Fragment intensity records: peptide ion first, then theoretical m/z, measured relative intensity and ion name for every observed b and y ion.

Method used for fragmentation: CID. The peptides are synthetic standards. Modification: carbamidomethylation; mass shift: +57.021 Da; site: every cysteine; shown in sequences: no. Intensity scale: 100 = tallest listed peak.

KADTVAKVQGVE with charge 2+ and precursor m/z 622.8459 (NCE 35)
200.139 | 5.8 = b2; 247.129 | 3.5 = y2; 304.150 | 2.3 = y3; 315.166 | 26.7 = b3; 330.190 | 2.3 = y6^2+;
357.711 | 2.3 = b7^2+; 407.245 | 3.5 = b8^2+; 415.243 | 5.8 = y8^2+; 416.214 | 14.0 = b4; 432.209 | 26.7 = y4;
465.766 | 17.4 = y9^2+; 471.274 | 24.4 = b9^2+; 499.785 | 17.4 = b10^2+; 515.282 | 55.8 = b5; 523.280 | 23.3 = y10^2+;
531.277 | 30.2 = y5; 549.319 | 100.0 = b11^2+; 558.798 | 25.6 = y11^2+; 586.320 | 82.6 = b6; 659.372 | 41.9 = y6;
714.414 | 27.9 = b7; 730.409 | 84.9 = y7; 813.483 | 47.7 = b8; 829.478 | 26.7 = y8; 930.525 | 47.7 = y9;
941.541 | 25.6 = b9; 998.563 | 10.5 = b10; 1045.552 | 34.9 = y10; 1097.631 | 7.0 = b11; 1116.589 | 43.0 = y11

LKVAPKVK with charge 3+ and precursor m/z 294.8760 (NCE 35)
147.113 | 7.7 = y1; 171.131 | 33.3 = b3^2+; 206.650 | 5.1 = b4^2+; 236.168 | 43.6 = y4^2+; 242.186 | 20.5 = b2;
246.181 | 15.4 = y2; 271.687 | 15.4 = y5^2+; 319.223 | 15.4 = b6^2+; 321.221 | 84.6 = y6^2+; 341.255 | 5.1 = b3;
368.758 | 10.3 = b7^2+; 374.276 | 7.7 = y3; 385.268 | 92.3 = y7^2+; 412.292 | 7.7 = b4; 471.329 | 100.0 = y4;
542.366 | 10.3 = y5

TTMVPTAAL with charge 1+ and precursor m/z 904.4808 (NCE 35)
334.143 | 1.0 = b3; 433.212 | 3.0 = b4; 472.277 | 100.0 = y5; 571.345 | 9.0 = y6; 631.312 | 3.0 = b6;
702.385 | 41.0 = y7; 773.386 | 59.0 = b8

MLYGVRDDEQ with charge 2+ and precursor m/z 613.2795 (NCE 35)
245.132 | 23.0 = b2; 276.119 | 4.0 = y2; 391.146 | 1.0 = y3; 408.195 | 14.0 = b3; 409.686 | 3.0 = y7^2+;
465.217 | 5.0 = b4; 475.724 | 2.0 = b8^2+; 491.217 | 82.0 = y8^2+; 506.173 | 4.0 = y4; 540.245 | 15.0 = b9^2+;
547.759 | 15.0 = y9^2+; 564.285 | 17.0 = b5; 662.274 | 37.0 = y5; 720.386 | 13.0 = b6; 761.342 | 12.0 = y6;
818.364 | 61.0 = y7; 835.413 | 11.0 = b7; 950.440 | 16.0 = b8; 981.427 | 100.0 = y8; 1079.483 | 55.0 = b9;
1094.511 | 5.0 = y9